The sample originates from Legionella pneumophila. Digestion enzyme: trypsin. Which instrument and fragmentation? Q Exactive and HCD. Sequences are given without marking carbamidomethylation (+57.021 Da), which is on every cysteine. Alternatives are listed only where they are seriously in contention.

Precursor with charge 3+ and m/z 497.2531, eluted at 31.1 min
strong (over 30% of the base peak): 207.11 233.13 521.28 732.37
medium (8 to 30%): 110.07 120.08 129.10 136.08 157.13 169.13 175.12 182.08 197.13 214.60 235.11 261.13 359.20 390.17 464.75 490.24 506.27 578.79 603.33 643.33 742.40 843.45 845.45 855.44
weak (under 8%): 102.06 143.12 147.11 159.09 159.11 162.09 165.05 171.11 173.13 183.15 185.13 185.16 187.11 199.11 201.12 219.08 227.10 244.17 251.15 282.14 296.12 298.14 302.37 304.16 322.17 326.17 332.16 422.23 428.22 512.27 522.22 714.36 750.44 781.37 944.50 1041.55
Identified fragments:
m/z 175.12: y_1 +R
m/z 359.20: y_3 +PS
m/z 506.27: y_4 +F
m/z 643.33: y_5 +H
m/z 322.17: y_5^2+
m/z 742.40: y_6 +V
m/z 843.45: y_7 +T
m/z 422.23: y_7^2+
m/z 944.50: y_8 +T
m/z 1041.55: y_9 +P
m/z 521.28: y_9^2+
m/z 578.79: y_10^2+ +D
m/z 235.11: b_2 +SF
m/z 512.27: y_9-H2O^2+
m/z 207.11: a_2
m/z 171.11: int. PT-CO
m/z 173.13: int. TV-CO
m/z 199.11: int. PT
m/z 201.12: int. TV
m/z 110.07: H immonium
m/z 120.08: F immonium
Assignment: SFVDPTTVHFPSR
P(correct): 99%
Other candidates: none in contention
Mods: none; Chemical formula: C68H100N18O20; Theoretical neutral mass: 1488.7361 Da; Bond coverage: 10 of 12; Protein match: Chromosome partition protein Smc (smc, A0A378K7T9); Residues: 13-25; Precursor neutral mass: 1488.737 Da; Residues whose order the peaks leave open: S1-F2, P11-S12